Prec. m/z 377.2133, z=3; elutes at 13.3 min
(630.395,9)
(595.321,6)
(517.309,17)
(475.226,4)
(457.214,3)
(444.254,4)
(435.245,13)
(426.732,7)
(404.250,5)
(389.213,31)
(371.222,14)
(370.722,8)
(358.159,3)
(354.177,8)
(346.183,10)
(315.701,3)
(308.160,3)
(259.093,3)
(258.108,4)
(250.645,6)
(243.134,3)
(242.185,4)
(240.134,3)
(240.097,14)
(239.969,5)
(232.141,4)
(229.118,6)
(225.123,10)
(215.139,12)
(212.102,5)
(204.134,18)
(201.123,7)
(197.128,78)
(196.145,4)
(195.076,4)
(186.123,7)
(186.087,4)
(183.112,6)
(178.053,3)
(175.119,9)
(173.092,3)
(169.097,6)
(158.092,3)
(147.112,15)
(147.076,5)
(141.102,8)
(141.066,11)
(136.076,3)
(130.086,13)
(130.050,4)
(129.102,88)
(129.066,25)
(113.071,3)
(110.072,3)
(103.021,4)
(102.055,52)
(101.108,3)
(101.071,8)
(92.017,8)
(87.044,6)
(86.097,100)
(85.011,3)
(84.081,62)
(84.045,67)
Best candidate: ELEQLKGQGK (very strong, 99%)
Modified residues: none; Molecular formula: C48H84N14O17; Mass error: +3.7 ppm; Share of listed intensity explained: 64%; Protein match: Vimentin (Vim, P20152); Taxon: Mus musculus; Observed mass: 1128.618 Da; Stretches of unproven order: E1-L2, E3-Q4, G7-Q8
Peaks accounted for:
m/z 84.045: imm E-H2O
m/z 84.081: imm K-NH3
m/z 86.097: imm L/I
m/z 101.071: imm Q
m/z 101.108: imm K
m/z 102.055: a1
m/z 129.102: y1-H2O
m/z 130.086: y1-NH3
m/z 147.112: y1
m/z 186.123: y2-H2O
m/z 204.134: y2
m/z 215.139: a2
m/z 225.123: b2-H2O
m/z 243.134: b2
m/z 250.645: y5-NH3 2+
m/z 315.701: y6 2+
m/z 371.222: y7-NH3 2+
m/z 389.213: y4
m/z 435.245: y8-H2O 2+
m/z 444.254: y8 2+
m/z 517.309: y5
m/z 630.395: y6

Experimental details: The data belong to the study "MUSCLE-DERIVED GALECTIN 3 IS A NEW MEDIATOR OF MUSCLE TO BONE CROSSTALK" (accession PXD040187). Origin (species): Mus musculus. Protease: trypsin. Acquired on Q Exactive.